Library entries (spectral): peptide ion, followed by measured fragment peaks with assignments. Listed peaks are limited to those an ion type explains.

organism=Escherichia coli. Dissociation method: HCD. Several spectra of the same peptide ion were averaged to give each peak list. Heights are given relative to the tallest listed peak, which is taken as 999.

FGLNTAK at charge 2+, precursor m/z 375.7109
74.060 41 T immonium
84.081 103 K-NH3 immonium
86.097 379 L/I immonium
87.055 26 N immonium
120.081 999 F immonium
129.102 185 y1-H2O
130.086 47 y1-NH3
143.118 42 int(GL-CO)
147.113 85 y1
171.113 19 int(GL)
177.102 37 a2
188.102 12 int(NT-CO)
198.087 23 int(NT-H2O)
205.097 30 b2
216.098 33 int(NT)
218.150 44 y2
228.134 15 int(LN)
285.155 15 int(GLN)
319.197 36 y3
386.203 13 int(GLNT)
416.212 12 y4-NH3
433.241 27 y4
546.324 18 y5
603.345 57 y6
Est. probability: 0.99

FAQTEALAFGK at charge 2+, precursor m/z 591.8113
120.081 999 F immonium
129.102 137 y1-H2O
130.087 43 y1-NH3
147.113 87 y1
183.076 32 int(EA-H2O)
186.123 69 y2-H2O
191.118 344 a2
200.103 65 int(AQ)
201.087 36 int(EA)
204.134 202 y2
212.103 43 int(QT-H2O)
219.113 171 b2
230.114 32 int(QT)
256.166 40 int(ALA)
268.165 22 y5++
302.136 51 int(TEA)
347.173 58 b3
351.203 314 y3
415.219 30 int(TEAL)
422.240 271 y4
473.753 156 y9-H2O++
535.326 109 y5
606.363 158 y6
717.394 34 y7-H2O
735.408 111 y7
743.373 29 b7-H2O
836.452 219 y8
946.496 23 y9-H2O
947.490 74 y9-NH3
964.512 39 y9
1035.546 42 y10
Est. probability: 0.99

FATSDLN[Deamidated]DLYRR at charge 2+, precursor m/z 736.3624
112.087 83 R-NH3 immonium
120.081 415 F immonium
136.076 94 Y immonium
173.092 78 int(AT)
175.119 587 y1
191.118 235 a2
219.113 340 b2
304.114 135 int(TSD)
320.161 165 b3
419.214 341 y6++
475.757 999 y7++
504.207 80 b5-H2O
522.218 153 b5
607.374 321 y4
627.310 162 y10++
705.368 155 y5-NH3
722.394 541 y5
727.357 189 precursor-H2O++
727.858 235 precursor-H2O++ M+1
728.348 111 precursor-H2O++ M+2
750.330 86 b7
820.402 208 y6-NH3
837.417 157 y6
950.498 127 y7
Est. probability: 0.99